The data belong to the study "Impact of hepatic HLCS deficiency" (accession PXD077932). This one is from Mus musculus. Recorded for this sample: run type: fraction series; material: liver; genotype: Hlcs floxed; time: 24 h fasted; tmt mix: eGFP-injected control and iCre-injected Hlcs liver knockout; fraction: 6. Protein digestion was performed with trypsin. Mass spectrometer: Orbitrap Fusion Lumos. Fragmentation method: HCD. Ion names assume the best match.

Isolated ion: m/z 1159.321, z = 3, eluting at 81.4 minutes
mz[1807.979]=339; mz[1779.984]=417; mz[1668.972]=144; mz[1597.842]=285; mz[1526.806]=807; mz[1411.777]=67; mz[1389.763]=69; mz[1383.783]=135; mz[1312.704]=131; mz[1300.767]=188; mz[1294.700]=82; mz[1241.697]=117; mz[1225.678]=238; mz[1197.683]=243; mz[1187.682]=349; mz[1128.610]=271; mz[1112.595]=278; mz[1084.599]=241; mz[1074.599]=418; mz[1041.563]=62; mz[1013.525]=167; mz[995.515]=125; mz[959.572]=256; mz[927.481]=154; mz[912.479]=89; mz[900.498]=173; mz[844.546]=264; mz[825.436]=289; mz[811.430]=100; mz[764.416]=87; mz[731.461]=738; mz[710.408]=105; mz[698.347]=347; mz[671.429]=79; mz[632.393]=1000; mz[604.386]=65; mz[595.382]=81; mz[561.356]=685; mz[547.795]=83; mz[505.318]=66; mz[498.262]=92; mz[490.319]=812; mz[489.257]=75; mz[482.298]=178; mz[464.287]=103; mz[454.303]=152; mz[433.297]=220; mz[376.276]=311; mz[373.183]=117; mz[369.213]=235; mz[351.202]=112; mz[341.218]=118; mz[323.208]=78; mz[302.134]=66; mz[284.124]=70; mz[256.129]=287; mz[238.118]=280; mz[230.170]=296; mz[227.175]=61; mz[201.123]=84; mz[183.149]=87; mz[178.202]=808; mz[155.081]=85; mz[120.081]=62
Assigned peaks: 376.28 -> y1 | 433.30 -> y2 | 490.32 -> y3 | 561.36 -> y4 | 632.39 -> y5 | 731.46 -> y6 | 844.55 -> y7 | 959.57 -> y8 | 1074.60 -> y9 | 1187.68 -> y10 | 1300.77 -> y11 | 1668.97 -> y15 | 373.18 -> b3 | 698.35 -> b6 | 811.43 -> b7 | 912.48 -> b8 | 1013.53 -> b9 | 1112.60 -> b10 | 1225.68 -> b11 | 1312.70 -> b12 | 1411.78 -> b13 | 1526.81 -> b14 | 1597.84 -> b15 | 1807.98 -> b17 | 995.52 -> b9-H2O | 498.26 -> b9-H2O++ | 547.80 -> b10-H2O++ | 1294.70 -> b12-H2O | 1084.60 -> a10 | 1197.68 -> a11 | 1383.78 -> a13 | 1779.98 -> a17 | 155.08 -> internal PG | 201.12 -> internal TV | 227.18 -> internal LL | 238.12 -> internal PGT-H2O | 256.13 -> internal PGT | 284.12 -> internal DAP | 302.13 -> internal SVD | 369.21 -> internal LPGT | 482.30 -> internal PGTLL | 595.38 -> internal PGTLLL | 230.17 -> intact tag
Matches: {"SERLPDLTTVISVDAPLPGTLLLDDIVAAGGK(tmt)": "99%"}
Mods: a TMT 6/10/11-plex tag on K32; Theoretical neutral mass: 3474.9388 Da; Bond coverage: 23 of 31; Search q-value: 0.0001; Order not shown by the fragments: S1-R3, L4-D6, P16-L17, P18-L21